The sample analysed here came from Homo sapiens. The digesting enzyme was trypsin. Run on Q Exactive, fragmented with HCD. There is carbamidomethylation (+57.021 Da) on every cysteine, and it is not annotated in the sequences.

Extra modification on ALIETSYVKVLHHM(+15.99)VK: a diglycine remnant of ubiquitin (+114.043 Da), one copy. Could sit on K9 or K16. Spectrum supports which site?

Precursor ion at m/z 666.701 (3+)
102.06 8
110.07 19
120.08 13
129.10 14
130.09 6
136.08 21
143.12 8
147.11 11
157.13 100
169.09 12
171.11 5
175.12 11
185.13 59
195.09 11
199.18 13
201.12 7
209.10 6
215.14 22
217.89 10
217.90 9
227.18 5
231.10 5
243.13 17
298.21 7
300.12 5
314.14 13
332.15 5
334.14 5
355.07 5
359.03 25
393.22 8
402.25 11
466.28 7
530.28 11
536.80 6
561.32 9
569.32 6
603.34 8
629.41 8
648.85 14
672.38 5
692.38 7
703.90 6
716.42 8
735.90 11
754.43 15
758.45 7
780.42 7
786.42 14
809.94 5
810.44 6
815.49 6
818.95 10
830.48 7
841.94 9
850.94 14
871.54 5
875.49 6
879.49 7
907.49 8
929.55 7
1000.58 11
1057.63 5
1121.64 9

The peptide is ALIETSYVK(+114.04)VLHHM(+15.99)VK, with the modification on K9. Judged by y(1) at 147.11, y(3) at 393.22 and y(4) at 530.28, the fit is to K9 and not to K16.

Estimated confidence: 0.99
Assignments: 102.06 immonium E, 110.07 immonium H, 129.10 y(1)-H2O, 130.09 y(1)-NH3, 136.08 immonium Y, 147.11 y(1), 157.13 a(2), 185.13 b(2), 199.18 int LI-CO, 215.14 int IE-CO, 227.18 int LI, 231.10 int ET, 243.13 int IE, 298.21 b(3), 393.22 y(3), 466.28 y(4)-CH4SO, 530.28 y(4), 561.32 y(8) 2+, 603.34 y(5)-CH4SO, 692.38 y(10) 2+, 703.90 y(11)-CH4SO 2+, 716.42 y(6)-CH4SO, 735.90 y(11) 2+, 754.43 y(12)-CH4SO 2+, 780.42 y(6), 786.42 y(12) 2+, 815.49 y(7)-CH4SO, 818.95 y(13)-CH4SO 2+, 841.94 y(13)-H2O 2+, 850.94 y(13) 2+, 875.49 y(14)-CH4SO 2+, 879.49 y(7), 907.49 y(14) 2+, 1057.63 y(8)-CH4SO, 1121.64 y(8)